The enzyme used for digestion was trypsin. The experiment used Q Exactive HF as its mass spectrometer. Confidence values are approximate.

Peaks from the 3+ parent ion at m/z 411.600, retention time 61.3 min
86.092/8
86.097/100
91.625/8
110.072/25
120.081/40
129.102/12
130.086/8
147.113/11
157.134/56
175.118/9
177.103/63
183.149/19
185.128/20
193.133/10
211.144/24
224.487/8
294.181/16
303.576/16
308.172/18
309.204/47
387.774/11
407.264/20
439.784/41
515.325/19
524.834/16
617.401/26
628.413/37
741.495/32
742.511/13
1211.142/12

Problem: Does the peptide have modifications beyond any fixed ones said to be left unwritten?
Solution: None to report.

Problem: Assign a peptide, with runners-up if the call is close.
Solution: ALAVHLLGLGLR - 0.99

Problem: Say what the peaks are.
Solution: 86.10 -> Imm-L/I | 110.07 -> Imm-H | 157.13 -> a2 | 175.12 -> y1 | 185.13 -> b2 | 308.17 -> internal AVH | 439.78 -> y8++ | 515.33 -> y5 | 524.83 -> y10++ | 628.41 -> y6 | 741.50 -> y7